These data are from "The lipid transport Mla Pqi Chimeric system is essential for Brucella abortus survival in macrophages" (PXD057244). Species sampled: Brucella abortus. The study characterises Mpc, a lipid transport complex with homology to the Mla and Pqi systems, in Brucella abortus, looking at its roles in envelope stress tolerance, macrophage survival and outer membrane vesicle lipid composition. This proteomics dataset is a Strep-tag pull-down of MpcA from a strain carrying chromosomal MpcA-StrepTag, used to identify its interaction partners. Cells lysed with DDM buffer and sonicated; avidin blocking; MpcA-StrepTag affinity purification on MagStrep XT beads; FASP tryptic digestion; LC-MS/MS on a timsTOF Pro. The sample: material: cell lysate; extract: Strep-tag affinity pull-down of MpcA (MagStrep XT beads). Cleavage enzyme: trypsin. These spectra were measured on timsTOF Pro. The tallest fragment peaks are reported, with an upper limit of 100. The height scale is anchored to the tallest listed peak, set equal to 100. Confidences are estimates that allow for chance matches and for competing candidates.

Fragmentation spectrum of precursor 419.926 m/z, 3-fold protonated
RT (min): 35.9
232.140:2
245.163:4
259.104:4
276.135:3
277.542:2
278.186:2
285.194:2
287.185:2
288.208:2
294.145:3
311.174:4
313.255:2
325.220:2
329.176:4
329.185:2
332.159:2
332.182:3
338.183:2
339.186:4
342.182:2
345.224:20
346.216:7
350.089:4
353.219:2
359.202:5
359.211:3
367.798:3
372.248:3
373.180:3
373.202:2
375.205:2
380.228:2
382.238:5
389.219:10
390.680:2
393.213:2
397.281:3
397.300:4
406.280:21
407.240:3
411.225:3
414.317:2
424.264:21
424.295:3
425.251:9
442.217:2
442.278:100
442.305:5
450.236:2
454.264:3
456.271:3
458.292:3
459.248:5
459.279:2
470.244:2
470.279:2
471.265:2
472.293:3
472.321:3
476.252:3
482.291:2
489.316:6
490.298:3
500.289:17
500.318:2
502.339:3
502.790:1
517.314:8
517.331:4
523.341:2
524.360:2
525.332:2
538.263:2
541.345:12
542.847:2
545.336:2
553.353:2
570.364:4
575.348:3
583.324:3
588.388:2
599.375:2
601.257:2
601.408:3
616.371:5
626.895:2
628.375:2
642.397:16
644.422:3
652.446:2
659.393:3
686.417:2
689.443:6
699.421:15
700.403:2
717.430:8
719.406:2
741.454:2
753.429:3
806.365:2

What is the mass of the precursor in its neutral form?
A neutral mass of 1256.756 Da follows from (m/z − 1.00728) × 3.

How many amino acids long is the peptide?
A total of 11 residues.

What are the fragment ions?
442.278  y_4
424.264  y_4-H2O
345.224  y_3
500.289  b_4-NH3
642.397  y_6
699.421  b_6-H2O
541.345  y_5
389.219  int(IFQ)
425.251  y_4-NH3
717.430  b_6
517.314  b_4
489.316  a_4
311.174  int(QVT-H2O)
476.252  int(FQVT)
276.135  int(FQ)
232.140  y_2
741.454  y_7
329.185  int(QVT)
700.403  b_6-NH3
375.205  int(FQV)

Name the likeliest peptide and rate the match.
KIFQVTVPIGR
Est. probability: 99%